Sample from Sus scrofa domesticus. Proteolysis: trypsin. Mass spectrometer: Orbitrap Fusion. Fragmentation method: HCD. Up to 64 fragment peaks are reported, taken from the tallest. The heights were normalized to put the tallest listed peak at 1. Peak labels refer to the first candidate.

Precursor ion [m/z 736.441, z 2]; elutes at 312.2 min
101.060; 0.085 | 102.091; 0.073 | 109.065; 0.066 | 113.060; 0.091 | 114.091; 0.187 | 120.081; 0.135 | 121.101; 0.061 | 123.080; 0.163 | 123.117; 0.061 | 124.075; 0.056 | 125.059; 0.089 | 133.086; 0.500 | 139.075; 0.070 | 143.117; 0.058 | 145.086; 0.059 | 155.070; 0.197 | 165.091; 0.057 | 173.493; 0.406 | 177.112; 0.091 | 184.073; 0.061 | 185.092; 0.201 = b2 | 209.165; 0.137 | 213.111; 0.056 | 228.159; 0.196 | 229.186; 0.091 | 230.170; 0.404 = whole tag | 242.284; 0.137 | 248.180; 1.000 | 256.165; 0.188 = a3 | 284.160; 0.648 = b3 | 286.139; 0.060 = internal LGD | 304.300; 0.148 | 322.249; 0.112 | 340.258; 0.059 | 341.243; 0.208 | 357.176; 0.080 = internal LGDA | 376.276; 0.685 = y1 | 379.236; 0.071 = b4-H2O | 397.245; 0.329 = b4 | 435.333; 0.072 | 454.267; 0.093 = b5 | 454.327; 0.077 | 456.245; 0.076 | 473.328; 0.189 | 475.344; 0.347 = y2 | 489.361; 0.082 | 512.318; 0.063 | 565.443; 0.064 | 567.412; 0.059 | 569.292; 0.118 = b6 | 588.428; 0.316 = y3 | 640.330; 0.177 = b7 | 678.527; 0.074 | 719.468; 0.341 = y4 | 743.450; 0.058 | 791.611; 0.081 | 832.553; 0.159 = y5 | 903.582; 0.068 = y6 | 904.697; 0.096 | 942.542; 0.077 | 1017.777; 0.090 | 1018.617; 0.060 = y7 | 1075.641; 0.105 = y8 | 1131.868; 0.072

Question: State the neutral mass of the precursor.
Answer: 1470.867 Da, i.e. (m/z − 1.00728) × 2.

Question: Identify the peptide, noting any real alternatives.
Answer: (+42.01)-AAVLGDALMLVK(+229.16), near certain

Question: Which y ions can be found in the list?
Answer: y1, y2, y3, y4, y5, y6, y7 and y8.

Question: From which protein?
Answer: Atypical kinase COQ8A, mitochondrial (COQ8A, A0A5G2R212), residues 2 to 13; the same sequence is also encoded elsewhere (other genes: 7).

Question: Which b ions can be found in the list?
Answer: b2, b3, b4, b5, b6 and b7.